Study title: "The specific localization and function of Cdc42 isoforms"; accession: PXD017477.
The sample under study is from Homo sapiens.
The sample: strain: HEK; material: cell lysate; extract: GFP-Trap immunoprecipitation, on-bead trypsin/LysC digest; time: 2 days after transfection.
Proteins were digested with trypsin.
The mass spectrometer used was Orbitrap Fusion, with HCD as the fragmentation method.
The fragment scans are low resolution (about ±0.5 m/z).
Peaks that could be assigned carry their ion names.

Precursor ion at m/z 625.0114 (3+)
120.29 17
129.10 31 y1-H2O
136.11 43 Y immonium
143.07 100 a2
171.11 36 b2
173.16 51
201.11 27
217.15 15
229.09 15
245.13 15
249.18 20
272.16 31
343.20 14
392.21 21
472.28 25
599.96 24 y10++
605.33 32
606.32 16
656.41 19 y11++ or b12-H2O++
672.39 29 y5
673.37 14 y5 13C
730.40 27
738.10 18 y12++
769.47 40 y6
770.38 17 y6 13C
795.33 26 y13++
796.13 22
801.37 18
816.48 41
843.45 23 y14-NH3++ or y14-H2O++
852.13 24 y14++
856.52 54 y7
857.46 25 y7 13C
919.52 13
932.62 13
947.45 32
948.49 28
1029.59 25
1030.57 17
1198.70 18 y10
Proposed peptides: {"GILDYLDNISPQQIRK": 0.99}
Monoisotopic mass: 1872.0105 Da
Precursor mass error: +1.0 ppm
Share of listed intensity explained: 50%
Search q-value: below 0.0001
From protein: Fanconi anemia group D2 protein (FANCD2, Q9BXW9)
Species: Homo sapiens